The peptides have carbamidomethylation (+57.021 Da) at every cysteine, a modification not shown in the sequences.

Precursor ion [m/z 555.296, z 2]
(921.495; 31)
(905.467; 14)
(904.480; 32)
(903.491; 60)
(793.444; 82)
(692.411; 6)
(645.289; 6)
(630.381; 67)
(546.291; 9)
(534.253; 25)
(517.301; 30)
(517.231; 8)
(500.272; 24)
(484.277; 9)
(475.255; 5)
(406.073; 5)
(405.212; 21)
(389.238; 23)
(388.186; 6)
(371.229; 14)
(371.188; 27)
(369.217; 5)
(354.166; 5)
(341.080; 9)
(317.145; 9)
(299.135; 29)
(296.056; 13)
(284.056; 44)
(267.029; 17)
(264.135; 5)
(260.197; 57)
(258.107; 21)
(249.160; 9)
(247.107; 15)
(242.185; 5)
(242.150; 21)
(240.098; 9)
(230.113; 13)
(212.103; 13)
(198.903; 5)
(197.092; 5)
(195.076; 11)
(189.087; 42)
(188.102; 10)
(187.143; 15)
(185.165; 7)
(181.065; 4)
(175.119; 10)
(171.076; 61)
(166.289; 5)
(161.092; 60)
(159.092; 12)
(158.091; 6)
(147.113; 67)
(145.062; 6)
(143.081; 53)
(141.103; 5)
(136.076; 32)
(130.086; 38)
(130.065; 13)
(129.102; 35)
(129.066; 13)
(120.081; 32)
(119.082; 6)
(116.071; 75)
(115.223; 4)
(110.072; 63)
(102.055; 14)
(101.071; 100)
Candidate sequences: {"STQYLQELK": "99%"}
Formula: C49H80N12O17
Theoretical neutral mass: 1108.5764 Da
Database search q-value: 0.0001
Protein: Apolipoprotein Eb (apoeb, O42364)
Organism: Danio rerio
Order taken from the database: S1-T2
Peak annotations:
y1 147.113
y2 260.197
y3 389.238
y4 517.301
y5 630.381
y6 793.444
y7 921.495
b2 189.087
b3 317.145
y1-H2O 129.102
y1-NH3 130.086
y2-H2O 242.185
y3-H2O 371.229
y4-NH3 500.272
y7-H2O 903.491
y7-NH3 904.480
b2-H2O 171.076
b3-H2O 299.135
a2 161.092
p-H2O++ 546.291
int. TQ-H2O 212.103
int. TQ 230.113
int. QE-H2O 240.098
int. LQ 242.150
int. QE 258.107
int. QYL 405.212
int. LQEL 484.277
int. YLQE 534.253
Imm-Q 101.071
Imm-E 102.055
Imm-Y 136.076

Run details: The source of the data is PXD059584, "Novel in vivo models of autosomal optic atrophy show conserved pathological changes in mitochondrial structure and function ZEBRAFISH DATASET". Source organism: Danio rerio. The study tests how loss of Opa1, the gene behind autosomal optic atrophy, affects mitochondrial proteins in vivo, using zebrafish opa1 crispant larvae. Heads of opa1 crispant and buffer-injected control larvae at about 123 hours post fertilisation were compared by label-free proteomics. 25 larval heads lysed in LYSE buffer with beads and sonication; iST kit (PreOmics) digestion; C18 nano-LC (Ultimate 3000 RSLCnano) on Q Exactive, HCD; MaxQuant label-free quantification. Sample details: material: larval heads. The peptides come from proteins digested with trypsin. These spectra were measured on Q Exactive. Note that fragments of known charge are reported as if singly charged.